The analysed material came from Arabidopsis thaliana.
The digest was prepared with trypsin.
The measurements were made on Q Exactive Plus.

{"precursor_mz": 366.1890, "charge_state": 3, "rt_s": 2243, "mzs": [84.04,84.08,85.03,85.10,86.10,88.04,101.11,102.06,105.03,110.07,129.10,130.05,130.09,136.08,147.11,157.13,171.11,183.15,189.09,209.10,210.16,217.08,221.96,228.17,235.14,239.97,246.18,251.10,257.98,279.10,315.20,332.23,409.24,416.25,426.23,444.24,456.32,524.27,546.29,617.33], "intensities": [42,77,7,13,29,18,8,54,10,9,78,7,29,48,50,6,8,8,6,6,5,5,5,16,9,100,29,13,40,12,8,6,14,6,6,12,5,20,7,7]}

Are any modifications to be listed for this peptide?
Negative.

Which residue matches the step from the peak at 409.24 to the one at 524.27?
Gap 115.03: aspartate (D), residue mass 115.03.

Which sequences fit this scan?
KVSEEDYVK (almost certain, 99%)

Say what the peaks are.
147.11: y1
246.18: y2
409.24: y3
524.27: y4
228.17: b2
315.20: b3
444.24: b4
129.10: y1-H2O
130.09: y1-NH3
210.16: b2-H2O
426.23: b4-H2O
101.11: a1
416.25: a4
84.04: imm E-H2O
84.08: imm K-NH3
88.04: imm D
102.06: imm E
136.08: imm Y

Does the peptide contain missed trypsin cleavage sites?
Missed cleavages: 1; C-terminal to K1.

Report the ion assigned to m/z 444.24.
m/z 444.24 is labelled b4, which refers to the first 4 residues (KVSE), charge 1+.